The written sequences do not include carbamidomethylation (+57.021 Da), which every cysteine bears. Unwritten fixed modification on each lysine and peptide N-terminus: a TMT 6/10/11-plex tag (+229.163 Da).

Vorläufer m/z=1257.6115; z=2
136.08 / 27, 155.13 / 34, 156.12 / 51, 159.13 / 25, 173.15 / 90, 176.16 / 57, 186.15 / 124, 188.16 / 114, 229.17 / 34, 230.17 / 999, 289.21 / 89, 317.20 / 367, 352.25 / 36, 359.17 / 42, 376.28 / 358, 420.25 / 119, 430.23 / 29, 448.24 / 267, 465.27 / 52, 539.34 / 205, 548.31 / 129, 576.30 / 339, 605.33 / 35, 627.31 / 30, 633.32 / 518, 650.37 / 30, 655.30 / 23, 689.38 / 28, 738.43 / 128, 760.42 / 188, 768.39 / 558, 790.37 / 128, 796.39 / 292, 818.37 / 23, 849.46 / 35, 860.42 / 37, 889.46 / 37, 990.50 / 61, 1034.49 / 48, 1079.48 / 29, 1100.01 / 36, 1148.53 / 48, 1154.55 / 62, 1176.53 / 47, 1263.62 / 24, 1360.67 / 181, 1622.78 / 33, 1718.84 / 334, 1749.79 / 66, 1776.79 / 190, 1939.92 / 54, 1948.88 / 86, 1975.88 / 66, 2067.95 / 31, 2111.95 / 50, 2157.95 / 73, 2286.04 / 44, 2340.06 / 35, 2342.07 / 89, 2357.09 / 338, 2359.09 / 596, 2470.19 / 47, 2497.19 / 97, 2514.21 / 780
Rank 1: SMQGYPFNPCLTEAQYK with a sodium ion in place of a proton (+21.982 Da) (unlocalised), fairly high, 90%
Precursor neutral mass: 2513.208 Da
Fragment assignments: 230.17 is tag ion, 2514.21 is prec, 768.39 is a_5, 633.32 is b_4, 317.20 is b_1, 376.28 is y_1, 576.30 is b_3, 1718.84 is y_12, 796.39 is b_5, 448.24 is b_2, 539.34 is y_2, 1776.79 is b_13, 1360.67 is y_9, 548.31 is a_3, 738.43 is y_4, 420.25 is a_2, 289.21 is a_1, 1975.88 is b_15, 1154.55 is b_8, 990.50 is y_6, 359.17 is internal PFN, 889.46 is y_5, 605.33 is a_4, 650.37 is y_3-NH3, 430.23 is b_2-H2O, 136.08 is Y immonium, 1263.62 is y_8

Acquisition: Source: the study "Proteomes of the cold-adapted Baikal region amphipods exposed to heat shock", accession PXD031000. Recorded for this sample: organism: Eulimnogammarus verrucosus; material: whole body; mixed conditions: heat shock (24.6 °C, 24 h), control 6 °C before and after exposition, pooled reference. Digested with trypsin. Spectra from Q Exactive. Charge deconvolution was applied to those fragments whose charge was readable.